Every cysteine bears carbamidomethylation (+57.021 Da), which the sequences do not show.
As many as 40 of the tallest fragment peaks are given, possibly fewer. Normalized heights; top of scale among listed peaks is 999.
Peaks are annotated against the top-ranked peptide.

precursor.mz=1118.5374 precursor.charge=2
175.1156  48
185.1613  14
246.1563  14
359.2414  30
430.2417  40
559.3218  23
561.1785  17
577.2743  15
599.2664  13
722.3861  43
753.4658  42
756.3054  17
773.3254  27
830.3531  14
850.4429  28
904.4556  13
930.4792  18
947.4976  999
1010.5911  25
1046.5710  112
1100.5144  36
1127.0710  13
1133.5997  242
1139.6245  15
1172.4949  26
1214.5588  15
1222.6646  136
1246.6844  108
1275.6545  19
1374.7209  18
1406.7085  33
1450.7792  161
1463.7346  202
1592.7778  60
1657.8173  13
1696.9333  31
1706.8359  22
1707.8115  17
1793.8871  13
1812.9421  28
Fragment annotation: 246.1563 is y2 | 359.2414 is y3 | 559.3218 is y5 | 722.3861 is y6 | 850.4429 is y8 | 947.4976 is y9 | 1046.5710 is y10 | 1133.5997 is y11 | 1246.6844 is y12 | 1406.7085 is y13 | 1463.7346 is y14 | 1592.7778 is y15 | 1706.8359 is y16 | 773.3254 is b7 | 830.3531 is b8 | 930.4792 is y9-NH3 | 756.3054 is b7-NH3 | 1172.4949 is b11-H2O
Possible sequences: {"VLDDSNEGCLSVPGAYAELAR": "90%"}
Monoisotopic mass: 2235.0478 Da; Cleavages seen: 13 of 20; Taxon: Streptomyces rimosus; Observed mass: 2235.060 Da

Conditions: The sample was taken from Streptomyces rimosus subsp. rimosus. Conditions of this sample: material: cells. Digestion of the proteins employed trypsin. Recorded on Q Exactive HF. Processing: isotope clusters collapsed and converted to charge 1; other peaks left as measured.